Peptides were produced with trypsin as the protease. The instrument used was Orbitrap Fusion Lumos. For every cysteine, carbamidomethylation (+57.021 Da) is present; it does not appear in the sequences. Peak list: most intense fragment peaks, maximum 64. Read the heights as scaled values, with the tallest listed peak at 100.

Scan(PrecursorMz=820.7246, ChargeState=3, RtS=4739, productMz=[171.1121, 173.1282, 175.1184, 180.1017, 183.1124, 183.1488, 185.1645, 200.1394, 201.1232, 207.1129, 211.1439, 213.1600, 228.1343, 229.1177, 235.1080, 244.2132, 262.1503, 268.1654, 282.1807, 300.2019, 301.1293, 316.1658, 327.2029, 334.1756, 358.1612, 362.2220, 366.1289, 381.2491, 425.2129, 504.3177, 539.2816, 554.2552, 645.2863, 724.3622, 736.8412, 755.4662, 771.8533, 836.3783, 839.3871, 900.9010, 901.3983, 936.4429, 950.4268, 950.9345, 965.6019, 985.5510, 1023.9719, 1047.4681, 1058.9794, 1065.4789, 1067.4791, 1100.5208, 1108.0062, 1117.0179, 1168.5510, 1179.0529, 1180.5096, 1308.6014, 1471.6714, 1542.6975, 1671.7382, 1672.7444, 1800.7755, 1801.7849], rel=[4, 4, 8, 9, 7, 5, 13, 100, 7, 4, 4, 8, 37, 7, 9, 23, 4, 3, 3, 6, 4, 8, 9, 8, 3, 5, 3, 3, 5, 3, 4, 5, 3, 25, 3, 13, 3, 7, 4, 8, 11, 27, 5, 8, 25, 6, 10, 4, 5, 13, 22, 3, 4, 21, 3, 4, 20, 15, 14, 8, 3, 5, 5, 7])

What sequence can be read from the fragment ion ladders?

Precursor m/z 820.7246 at 3+ works out to 2459.152 Da neutral mass.

y ions: C-terminus first, starting mass water plus a proton (19.018):
y1 175.1184: +156.1006 = R
y2 262.1503: +87.0319 = S
y3 425.2129: +163.0626 = Y
y4 554.2552: +129.0423 = E
y6 724.3622: +170.1070 = a gap that fits A + V, or G + L/I (order open)
y7 839.3871: +115.0249 = D
y8 936.4429: +97.0558 = P
y9 1065.4789: +129.0360 = E
y10 1180.5096: +115.0307 = D
y11 1308.6014: +128.0918 = K
y12 1471.6714: +163.0700 = Y
y13 1542.6975: +71.0261 = A
y14 1671.7382: +129.0407 = E
y15 1800.7755: +129.0373 = E
From the final y ion to the full peptide (MH+): 659.38 = an unread stretch

b series from the N-terminal end, starting value H+ (1.007):
b2 228.1343: +227.1270 = a gap that fits A + R, or L/I + N, or Q + V (order open)
b3 327.2029: +99.0686 = V

Across the two ladders, b 327.2029 to the complement of y 1800.7755: 333.19 = an unread stretch

What the steps support is <gap 227.1270>V<gap 333.19>EEAYKDEPD<gap 170.1070>EYSR; they leave the rest open.

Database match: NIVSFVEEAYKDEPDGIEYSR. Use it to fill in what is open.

227.1270: NI, 227.127 by calculation
333.19: SFV, 333.169 by calculation
170.1070: GI, 170.106 by calculation
The peptide's calculated mass is 2459.149 Da.

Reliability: almost certain, 99%
Fragment ions: {"175.1184": "y1 +R", "262.1503": "y2 +S", "425.2129": "y3 +Y", "554.2552": "y4 +E", "334.1756": "y5++ +I", "724.3622": "y6 +G", "839.3871": "y7 +D", "936.4429": "y8 +P", "1065.4789": "y9 +E", "1180.5096": "y10 +D", "1308.6014": "y11 +K", "1471.6714": "y12 +Y", "1542.6975": "y13 +A", "771.8533": "y13++", "1671.7382": "y14 +E", "836.3783": "y14++", "1800.7755": "y15 +E", "900.9010": "y15++", "950.4268": "y16++ +V", "1023.9719": "y17++ +F", "1067.4791": "y18++ +S", "1117.0179": "y19++ +V", "228.1343": "b2 +NI", "327.2029": "b3 +V", "1047.4681": "y9-H2O", "1058.9794": "y18-NH3++", "1108.0062": "y19-H2O++", "200.1394": "a2", "171.1121": "int GI", "185.1645": "int IV-CO", "201.1232": "int VE-CO", "207.1129": "int SF-CO", "213.1600": "int IV", "229.1177": "int VE", "235.1080": "int SF", "358.1612": "int VEE", "901.3983": "y15++ isotope", "950.9345": "y16++ isotope", "1672.7444": "y14 isotope", "1801.7849": "y15 isotope"}